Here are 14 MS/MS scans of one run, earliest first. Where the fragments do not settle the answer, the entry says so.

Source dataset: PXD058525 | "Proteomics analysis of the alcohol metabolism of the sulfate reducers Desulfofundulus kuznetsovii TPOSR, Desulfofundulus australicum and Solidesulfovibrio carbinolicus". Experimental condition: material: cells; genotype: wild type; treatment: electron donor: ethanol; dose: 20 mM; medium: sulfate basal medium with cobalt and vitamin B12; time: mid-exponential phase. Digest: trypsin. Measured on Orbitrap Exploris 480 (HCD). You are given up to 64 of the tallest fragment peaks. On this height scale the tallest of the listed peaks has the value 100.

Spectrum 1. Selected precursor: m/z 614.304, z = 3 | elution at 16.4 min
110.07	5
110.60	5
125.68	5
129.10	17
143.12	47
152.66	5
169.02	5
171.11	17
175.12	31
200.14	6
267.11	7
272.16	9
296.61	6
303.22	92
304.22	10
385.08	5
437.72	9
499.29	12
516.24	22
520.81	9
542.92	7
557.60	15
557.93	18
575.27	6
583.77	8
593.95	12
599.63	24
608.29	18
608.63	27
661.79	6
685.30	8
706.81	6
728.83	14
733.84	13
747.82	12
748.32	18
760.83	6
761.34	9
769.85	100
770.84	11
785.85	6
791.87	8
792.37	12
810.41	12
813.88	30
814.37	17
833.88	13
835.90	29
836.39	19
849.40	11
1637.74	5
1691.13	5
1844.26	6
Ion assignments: 769.85 b14++ | 303.22 y2 | 143.12 a2 | 175.12 y1 | 835.90 y14++ | 608.63 precursor-NH3+++ | 516.24 b10++ | 608.29 precursor-H2O+++ | 557.93 y14+++ M+1 | 171.11 b2 | 557.60 y14+++ | 728.83 y12++ | 833.88 b15++ | 810.41 y6 | 761.34 b14-NH3++ | 272.16 b3 | 760.83 b14-H2O++ | 661.79 b12++ | 110.07 H immonium
Sequence: GITIATAHVEYQTDKR, carrying a calcium ion in place of two protons (+37.947 Da) at an undetermined site, 40% / another sequence or form, 60%

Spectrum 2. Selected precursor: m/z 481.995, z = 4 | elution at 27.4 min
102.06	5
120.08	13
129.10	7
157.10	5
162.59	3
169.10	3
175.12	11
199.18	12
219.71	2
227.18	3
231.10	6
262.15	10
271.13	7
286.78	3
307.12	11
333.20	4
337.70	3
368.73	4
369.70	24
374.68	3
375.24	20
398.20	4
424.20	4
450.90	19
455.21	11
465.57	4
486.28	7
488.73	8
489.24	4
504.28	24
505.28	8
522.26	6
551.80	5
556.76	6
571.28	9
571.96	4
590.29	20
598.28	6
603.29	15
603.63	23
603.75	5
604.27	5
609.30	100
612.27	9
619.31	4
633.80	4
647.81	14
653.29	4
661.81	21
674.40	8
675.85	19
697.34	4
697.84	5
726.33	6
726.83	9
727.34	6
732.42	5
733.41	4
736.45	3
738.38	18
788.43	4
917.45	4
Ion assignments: none
Sequence: unknown

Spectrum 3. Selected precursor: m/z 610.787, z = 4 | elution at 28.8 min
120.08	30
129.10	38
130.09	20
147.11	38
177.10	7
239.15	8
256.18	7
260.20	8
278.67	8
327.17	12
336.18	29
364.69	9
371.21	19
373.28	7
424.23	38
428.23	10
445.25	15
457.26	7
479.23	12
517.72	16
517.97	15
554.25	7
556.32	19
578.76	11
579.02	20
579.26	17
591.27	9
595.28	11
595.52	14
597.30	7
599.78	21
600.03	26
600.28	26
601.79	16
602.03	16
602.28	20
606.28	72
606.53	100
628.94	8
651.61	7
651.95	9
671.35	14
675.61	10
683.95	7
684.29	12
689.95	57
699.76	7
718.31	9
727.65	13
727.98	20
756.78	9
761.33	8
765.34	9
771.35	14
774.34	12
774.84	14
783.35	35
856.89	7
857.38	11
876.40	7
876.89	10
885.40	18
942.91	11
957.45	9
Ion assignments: 606.53 precursor-NH3++++ | 606.28 precursor-H2O++++ | 689.95 b19+++ | 129.10 y1-H2O | 147.11 y1 | 783.35 y14++ | 120.08 F immonium | 336.18 b6++ | 727.98 b20+++ M+1 | 130.09 y1-NH3 | 371.21 b3 | 556.32 b5 | 885.40 y16++ | 671.35 b6 | 774.84 y14-NH3++ | 727.65 b20+++ | 327.17 b6-H2O++ | 774.34 y14-H2O++ | 857.38 y15++ M+1 | 942.91 y17++ | 876.89 y16-NH3++ | 428.23 b4 | 364.69 b7++ | 765.34 b21+++ | 651.95 b18+++ M+1 | 278.67 b5++ | 260.20 y2 | 239.15 b2-NH3 | 373.28 y3 | 177.10 b3-H2O++ | 856.89 y15++ | 876.40 y16-H2O++ | 457.26 int(RDGK) | 651.61 b18+++ | 256.18 b2
Sequence: VRDGKDGFGFNAATGEYEDLIK plus a calcium ion in place of two protons (+37.947 Da), site not determined, 90%

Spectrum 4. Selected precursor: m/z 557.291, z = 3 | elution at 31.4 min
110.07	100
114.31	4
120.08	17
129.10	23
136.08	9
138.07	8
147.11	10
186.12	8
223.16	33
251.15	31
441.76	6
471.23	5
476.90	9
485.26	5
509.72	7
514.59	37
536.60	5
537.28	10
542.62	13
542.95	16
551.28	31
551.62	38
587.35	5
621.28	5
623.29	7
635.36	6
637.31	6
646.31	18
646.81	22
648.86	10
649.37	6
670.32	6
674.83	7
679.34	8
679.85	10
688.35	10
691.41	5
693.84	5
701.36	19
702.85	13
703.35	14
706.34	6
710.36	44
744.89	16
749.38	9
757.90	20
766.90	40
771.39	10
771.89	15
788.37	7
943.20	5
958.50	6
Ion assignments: none
Sequence: unidentified

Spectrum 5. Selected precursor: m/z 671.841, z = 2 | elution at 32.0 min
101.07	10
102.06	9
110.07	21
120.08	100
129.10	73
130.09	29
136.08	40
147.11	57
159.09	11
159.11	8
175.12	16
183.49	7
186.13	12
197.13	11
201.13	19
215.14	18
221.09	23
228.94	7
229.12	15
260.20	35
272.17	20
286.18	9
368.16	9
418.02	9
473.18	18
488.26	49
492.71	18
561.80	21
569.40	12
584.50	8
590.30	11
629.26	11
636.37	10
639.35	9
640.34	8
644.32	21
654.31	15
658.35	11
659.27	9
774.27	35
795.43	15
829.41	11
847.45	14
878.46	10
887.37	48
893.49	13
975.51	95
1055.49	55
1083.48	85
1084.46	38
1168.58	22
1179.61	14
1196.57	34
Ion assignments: 120.08 F immonium | 975.51 y9 | 1083.48 b10 | 129.10 y1-H2O | 147.11 y1 | 1055.49 a10 | 488.26 y9++ | 887.37 b8 | 136.08 Y immonium | 774.27 b7 | 260.20 y2 | 1196.57 b11 | 130.09 y1-NH3 | 221.09 b2 | 1168.58 a11 | 561.80 y10++ | 201.13 int(DI-CO) | 229.12 int(DI) | 1179.61 y11 | 569.40 y5 | 197.13 int(PV) | 590.30 y11++ | 878.46 y8 | 368.16 b3
Sequence: YGFPGDDIPVIK plus a sodium ion in place of a proton (+21.982 Da), site not determined, 90%

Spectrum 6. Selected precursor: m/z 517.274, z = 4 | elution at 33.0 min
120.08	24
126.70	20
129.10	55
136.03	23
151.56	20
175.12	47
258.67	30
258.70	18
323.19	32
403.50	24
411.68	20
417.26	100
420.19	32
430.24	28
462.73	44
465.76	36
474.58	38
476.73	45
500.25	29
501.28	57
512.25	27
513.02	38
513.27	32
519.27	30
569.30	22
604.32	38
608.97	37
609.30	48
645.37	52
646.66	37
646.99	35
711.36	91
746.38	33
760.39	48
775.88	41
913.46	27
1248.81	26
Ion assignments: 417.26 y3 | 711.36 b13++ | 501.28 y9++ | 645.37 y5 | 760.39 y6 | 175.12 y1 | 476.73 b8++ | 775.88 b14++ | 513.02 precursor-NH3++++ | 604.32 b11++ | 608.97 y16+++ | 646.66 y17+++ | 465.76 y8++ | 746.38 y13++ | 513.27 precursor-NH3++++ M+1 | 420.19 b7++ | 323.19 y5++ | 258.67 y4++ | 430.24 y7++ | 913.46 y8-NH3 | 120.08 F immonium | 411.68 b7-NH3++
Sequence: KIGFEPELLAAVDEVNKR with a calcium ion in place of two protons (+37.947 Da) (unlocalised), 90%

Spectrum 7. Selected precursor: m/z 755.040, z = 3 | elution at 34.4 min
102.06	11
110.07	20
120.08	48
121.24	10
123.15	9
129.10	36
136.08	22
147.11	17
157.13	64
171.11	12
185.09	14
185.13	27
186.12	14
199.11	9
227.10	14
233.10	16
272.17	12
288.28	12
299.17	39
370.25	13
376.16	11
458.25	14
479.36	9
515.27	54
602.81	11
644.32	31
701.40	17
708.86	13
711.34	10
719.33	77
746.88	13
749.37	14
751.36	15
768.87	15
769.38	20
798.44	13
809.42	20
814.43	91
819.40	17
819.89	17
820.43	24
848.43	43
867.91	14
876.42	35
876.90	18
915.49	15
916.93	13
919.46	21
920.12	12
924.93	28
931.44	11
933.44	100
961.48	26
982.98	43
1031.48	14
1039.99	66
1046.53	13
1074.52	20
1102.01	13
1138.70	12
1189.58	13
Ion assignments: 933.44 y16++ | 814.43 y7 | 719.33 y12++ | 1039.99 y18++ | 157.13 a2 | 515.27 y4 | 120.08 F immonium | 982.98 y17++ | 299.17 b3 | 876.42 y15++ | 644.32 y5 | 924.93 y16-NH3++ | 185.13 b2 | 961.48 y8 | 1074.52 b10 | 809.42 b8-NH3 | 769.38 y13++ M+1 | 819.40 y14++ | 768.87 y13++ | 749.37 precursor-NH3+++ | 458.25 y3 | 867.91 y15-NH3++ | 1031.48 y18-NH3++ | 1189.58 y10 | 1046.53 a10 | 272.17 y2 | 171.11 int(GL) | 102.06 E immonium
Sequence: ALNVNNTVPENNFGLEGWPR plus a sodium ion in place of a proton (+21.982 Da), site not determined, 90%

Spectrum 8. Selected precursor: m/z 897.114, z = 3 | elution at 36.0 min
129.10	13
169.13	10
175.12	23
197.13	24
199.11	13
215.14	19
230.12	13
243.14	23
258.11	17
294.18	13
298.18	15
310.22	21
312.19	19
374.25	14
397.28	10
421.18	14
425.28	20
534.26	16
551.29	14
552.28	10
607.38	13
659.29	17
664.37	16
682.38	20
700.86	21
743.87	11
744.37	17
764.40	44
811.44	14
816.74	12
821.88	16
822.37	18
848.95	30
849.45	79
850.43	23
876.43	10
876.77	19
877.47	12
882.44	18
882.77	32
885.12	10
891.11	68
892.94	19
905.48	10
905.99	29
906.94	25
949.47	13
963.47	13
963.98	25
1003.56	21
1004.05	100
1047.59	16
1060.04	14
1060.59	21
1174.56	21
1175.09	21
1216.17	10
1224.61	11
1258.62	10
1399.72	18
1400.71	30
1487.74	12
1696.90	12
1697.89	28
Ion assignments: 891.11 precursor-H2O+++ | 764.40 y6 | 906.94 b16++ | 963.98 b17++ M+1 | 243.14 b2 | 175.12 y1 | 1174.56 y20++ | 310.22 int(IPV) | 215.14 a2 | 822.37 b14++ M+1 | 659.29 b11++ | 1047.59 y9 | 821.88 b14++ | 298.18 int(PVT) | 963.47 b17++ | 877.47 y7
Sequence: ELVTEYVMKGEPVEGIIPVTYER with a calcium ion in place of two protons (+37.947 Da) (unlocalised), 40% / another sequence or form, 60%

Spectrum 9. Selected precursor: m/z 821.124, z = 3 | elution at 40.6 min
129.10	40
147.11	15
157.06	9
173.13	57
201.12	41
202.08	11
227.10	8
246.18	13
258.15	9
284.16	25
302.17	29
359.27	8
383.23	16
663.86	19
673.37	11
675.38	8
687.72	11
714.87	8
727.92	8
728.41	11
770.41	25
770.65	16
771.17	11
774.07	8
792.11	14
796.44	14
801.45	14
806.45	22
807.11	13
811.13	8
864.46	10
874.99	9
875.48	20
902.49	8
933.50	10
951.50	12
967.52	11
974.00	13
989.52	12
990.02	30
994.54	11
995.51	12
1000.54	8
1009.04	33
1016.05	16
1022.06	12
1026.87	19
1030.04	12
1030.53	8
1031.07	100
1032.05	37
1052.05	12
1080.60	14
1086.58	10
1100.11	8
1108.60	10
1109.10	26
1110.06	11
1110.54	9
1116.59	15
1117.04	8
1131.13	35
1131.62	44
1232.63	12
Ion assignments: 1031.07 y18++ | 173.13 a2 | 201.12 b2 | 129.10 y1-H2O | 1131.13 y20++ | 302.17 b3 | 284.16 b3-H2O | 383.23 b4-H2O | 147.11 y1 | 1080.60 y19++ | 246.18 y2 | 995.51 b18++ | 1022.06 y18-H2O++ | 1052.05 b19++ | 1108.60 b20++ | 359.27 y3 | 675.38 y11++
Sequence: TVTVPSITVVDVRPEMNLILVK with a calcium ion in place of two protons (+37.947 Da) (unlocalised), 40% / another sequence or form, 60%

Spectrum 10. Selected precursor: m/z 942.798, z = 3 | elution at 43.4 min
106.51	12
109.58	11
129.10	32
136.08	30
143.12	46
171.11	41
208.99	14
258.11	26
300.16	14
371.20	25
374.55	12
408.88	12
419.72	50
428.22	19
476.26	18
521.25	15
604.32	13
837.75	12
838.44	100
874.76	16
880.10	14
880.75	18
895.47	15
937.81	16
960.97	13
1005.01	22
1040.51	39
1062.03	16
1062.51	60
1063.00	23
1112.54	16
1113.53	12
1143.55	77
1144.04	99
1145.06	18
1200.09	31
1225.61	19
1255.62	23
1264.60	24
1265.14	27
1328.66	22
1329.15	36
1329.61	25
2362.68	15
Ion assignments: 838.44 y7 | 1143.55 y20++ | 419.72 y7++ | 143.12 a2 | 171.11 b2 | 1040.51 y9 | 1200.09 y21++ | 136.08 Y immonium | 258.11 int(EQ) | 371.20 y6++ | 1255.62 y22-NH3++ | 1328.66 y23++ | 428.22 b4 | 1225.61 b11 | 476.26 y4 | 1112.54 b10 | 1062.03 y19++ | 300.16 b3 | 604.32 y5
Sequence: AVEQLYDSALLLDGYLSDPHQMVAR, carrying a sodium ion in place of a proton (+21.982 Da) at an undetermined site, 90%

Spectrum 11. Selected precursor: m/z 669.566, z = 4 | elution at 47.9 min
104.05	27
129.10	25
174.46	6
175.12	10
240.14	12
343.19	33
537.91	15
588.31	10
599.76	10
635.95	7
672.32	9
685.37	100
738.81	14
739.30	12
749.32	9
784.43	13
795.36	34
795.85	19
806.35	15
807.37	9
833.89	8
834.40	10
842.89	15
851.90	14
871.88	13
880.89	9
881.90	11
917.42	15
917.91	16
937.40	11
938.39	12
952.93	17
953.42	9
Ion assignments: 685.37 y6 | 795.36 y13++ | 343.19 y6++ | 104.05 M immonium | 952.93 y16++ | 917.42 y15++ | 842.89 y14-H2O++ | 851.90 y14++ | 738.81 y12++ | 784.43 y7 | 871.88 b15-H2O++ | 240.14 b2-H2O | 937.40 b16-H2O++ | 175.12 y1 | 588.31 y5 | 672.32 b6 | 880.89 b15++
Sequence: EKLDDAVAMIIYDNMMVPGINER with a potassium ion in place of a proton (+37.956 Da) (unlocalised), 90%

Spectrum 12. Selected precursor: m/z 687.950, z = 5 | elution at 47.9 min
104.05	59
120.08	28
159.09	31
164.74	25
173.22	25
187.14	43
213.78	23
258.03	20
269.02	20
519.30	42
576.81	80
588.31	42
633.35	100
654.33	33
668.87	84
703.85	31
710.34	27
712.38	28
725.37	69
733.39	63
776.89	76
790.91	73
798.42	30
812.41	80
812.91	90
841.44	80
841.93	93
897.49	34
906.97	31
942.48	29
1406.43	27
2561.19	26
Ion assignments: 633.35 y11++ | 841.93 y15++ M+1 | 812.91 b15++ M+1 | 668.87 y12++ | 576.81 y10++ | 841.44 y15++ | 812.41 b15++ | 776.89 b14++ | 790.91 y14++ | 725.37 y6 | 733.39 y13++ | 104.05 M immonium | 187.14 a2 | 588.31 y5 | 519.30 y9++ | 897.49 b8 | 654.33 b12-NH3++ | 703.85 b13-NH3++ | 942.48 y17++ | 120.08 F immonium | 712.38 b13++
Sequence: TIVHDLFANT[Dehydrated]ETVEAMTDEALDALKHGEVQR, 15% / TIVHDLFANTET[Dehydrated]VEAMTDEALDALKHGEVQR, 15% / another sequence or form, 70%

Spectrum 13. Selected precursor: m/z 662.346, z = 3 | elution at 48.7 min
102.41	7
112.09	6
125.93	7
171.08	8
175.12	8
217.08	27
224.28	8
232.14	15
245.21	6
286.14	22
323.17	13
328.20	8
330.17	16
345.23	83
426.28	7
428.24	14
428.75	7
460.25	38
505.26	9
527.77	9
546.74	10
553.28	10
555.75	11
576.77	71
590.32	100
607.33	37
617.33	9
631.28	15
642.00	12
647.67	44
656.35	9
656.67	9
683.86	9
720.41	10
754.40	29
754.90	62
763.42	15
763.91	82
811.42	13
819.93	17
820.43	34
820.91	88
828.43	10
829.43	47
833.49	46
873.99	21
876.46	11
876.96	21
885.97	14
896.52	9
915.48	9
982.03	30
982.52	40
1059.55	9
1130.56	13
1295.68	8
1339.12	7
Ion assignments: 590.32 y15+++ | 820.91 b14++ | 345.23 y3 | 576.77 b10++ | 833.49 y7 | 460.25 y4 | 607.33 y5 | 754.40 y13-NH3++ | 217.08 b2 | 286.14 int(DLG) | 876.96 y15-NH3++ M+1 | 819.93 y14-NH3++ | 330.17 b3 | 232.14 y2 | 876.46 y15-NH3++ | 828.43 y14++ | 720.41 y6 | 656.67 precursor-NH3+++ | 656.35 precursor-H2O+++ | 175.12 y1 | 328.20 y3-NH3 | 426.28 int(GLVR) | 112.09 R-NH3 immonium
Sequence: TDLMGLVREDLIFDLGR + a sodium ion in place of a proton (+21.982 Da) (site open), 90%

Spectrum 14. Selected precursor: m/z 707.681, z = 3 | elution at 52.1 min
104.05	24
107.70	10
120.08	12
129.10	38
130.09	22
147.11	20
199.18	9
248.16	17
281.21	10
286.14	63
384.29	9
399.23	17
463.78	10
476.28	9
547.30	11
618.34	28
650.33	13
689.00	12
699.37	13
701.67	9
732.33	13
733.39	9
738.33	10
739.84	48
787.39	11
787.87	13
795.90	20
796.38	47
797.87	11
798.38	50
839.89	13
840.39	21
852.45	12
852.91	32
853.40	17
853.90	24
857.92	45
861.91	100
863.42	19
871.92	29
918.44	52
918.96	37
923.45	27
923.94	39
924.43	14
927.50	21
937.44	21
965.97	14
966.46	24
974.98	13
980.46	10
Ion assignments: 861.91 y16++ | 286.14 b3 | 918.44 y17++ | 739.84 y14++ | 796.38 y15++ | 129.10 y1-H2O | 852.91 y16-H2O++ | 853.90 y16-NH3++ M+1 | 966.46 y18-NH3++ | 104.05 M immonium | 130.09 y1-NH3 | 927.50 b10 | 147.11 y1 | 399.23 b4 | 248.16 y2 | 853.40 y16-NH3++ | 965.97 y18-H2O++ | 974.98 y18++ | 650.33 y18+++ | 787.87 y15-NH3++ | 120.08 F immonium | 852.45 b9-H2O | 787.39 y15-H2O++ | 701.67 precursor-H2O+++
Sequence: GDLIMIGIGGFSPLEGFMTK + a potassium ion in place of a proton (+37.956 Da) (site open), 40% / another sequence or form, 60%